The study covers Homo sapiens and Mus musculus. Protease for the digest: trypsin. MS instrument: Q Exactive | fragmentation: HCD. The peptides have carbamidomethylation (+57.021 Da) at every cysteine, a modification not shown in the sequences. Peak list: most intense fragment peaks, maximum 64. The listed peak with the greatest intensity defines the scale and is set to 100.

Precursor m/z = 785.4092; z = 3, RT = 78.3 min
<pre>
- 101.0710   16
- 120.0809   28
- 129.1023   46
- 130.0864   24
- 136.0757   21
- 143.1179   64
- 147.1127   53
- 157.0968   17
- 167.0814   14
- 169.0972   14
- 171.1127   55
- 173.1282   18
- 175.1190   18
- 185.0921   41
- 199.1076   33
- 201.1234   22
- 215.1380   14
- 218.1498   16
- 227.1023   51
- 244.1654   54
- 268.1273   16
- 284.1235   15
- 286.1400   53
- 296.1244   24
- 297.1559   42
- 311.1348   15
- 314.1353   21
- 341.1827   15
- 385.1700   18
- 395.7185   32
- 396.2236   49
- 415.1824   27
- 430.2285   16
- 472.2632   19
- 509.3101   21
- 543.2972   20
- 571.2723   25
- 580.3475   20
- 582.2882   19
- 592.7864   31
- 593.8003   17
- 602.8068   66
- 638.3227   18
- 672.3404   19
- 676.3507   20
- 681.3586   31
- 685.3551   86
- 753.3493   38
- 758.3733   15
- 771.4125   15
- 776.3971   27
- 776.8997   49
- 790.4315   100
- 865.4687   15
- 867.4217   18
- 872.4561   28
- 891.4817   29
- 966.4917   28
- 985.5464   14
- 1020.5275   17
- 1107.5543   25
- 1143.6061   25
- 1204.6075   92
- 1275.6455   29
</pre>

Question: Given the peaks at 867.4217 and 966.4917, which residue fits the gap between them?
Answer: They sit 99.0700 apart, and that matches valine (V) (residue mass 99.0684).

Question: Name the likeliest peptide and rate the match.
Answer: GLDPSTPAQVIAPSETPSSSSVVK (99%)

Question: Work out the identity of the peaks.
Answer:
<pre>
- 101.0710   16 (immonium Q)
- 120.0809   28 (?)
- 129.1023   46 (y1-18)
- 130.0864   24 (y1-17)
- 136.0757   21 (?)
- 143.1179   64 (a2)
- 147.1127   53 (y1)
- 157.0968   17 (PS-28 internal)
- 167.0814   14 (PS-18 internal)
- 169.0972   14 (PA internal)
- 171.1127   55 (b2)
- 173.1282   18 (y3(2+))
- 175.1190   18 (?)
- 185.0921   41 (PS internal)
- 199.1076   33 (TP internal)
- 201.1234   22 (?)
- 215.1380   14 (?)
- 218.1498   16 (?)
- 227.1023   51 (?)
- 244.1654   54 (?)
- 268.1273   16 (b3-18)
- 284.1235   15 (?)
- 286.1400   53 (b3)
- 296.1244   24 (PSE-18 internal)
- 297.1559   42 (PAQ internal)
- 311.1348   15 (?)
- 314.1353   21 (PSE internal)
- 341.1827   15 (?)
- 385.1700   18 (APSE internal)
- 395.7185   32 (y8(2+))
- 396.2236   49 (PAQV internal)
- 415.1824   27 (PSET internal)
- 430.2285   16 (?)
- 472.2632   19 (?)
- 509.3101   21 (PAQVI internal)
- 543.2972   20 (?)
- 571.2723   25 (b6)
- 580.3475   20 (PAQVIA internal)
- 582.2882   19 (PSTPAQ internal)
- 592.7864   31 (?)
- 593.8003   17 (y12-18(2+))
- 602.8068   66 (y12(2+))
- 638.3227   18 (y13(2+))
- 672.3404   19 (?)
- 676.3507   20 (y7-17)
- 681.3586   31 (?)
- 685.3551   86 (?)
- 753.3493   38 (?)
- 758.3733   15 (?)
- 771.4125   15 (?)
- 776.3971   27 (?)
- 776.8997   49 (?)
- 790.4315   100 (y8)
- 865.4687   15 (?)
- 867.4217   18 (b9)
- 872.4561   28 (?)
- 891.4817   29 (y9)
- 966.4917   28 (b10)
- 985.5464   14 (?)
- 1020.5275   17 (y10)
- 1107.5543   25 (y11)
- 1143.6061   25 (?)
- 1204.6075   92 (y12)
- 1275.6455   29 (y13)
</pre>

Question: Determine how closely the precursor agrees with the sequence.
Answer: The mass error is +1.9 ppm, as the calculated m/z is 785.4077.

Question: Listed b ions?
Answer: b2, b3, b6, b9 and b10.

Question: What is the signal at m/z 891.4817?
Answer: m/z 891.4817 represents y9, namely the last 9 residues (TPSSSSVVK), charge 1+.

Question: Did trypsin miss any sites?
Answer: None present.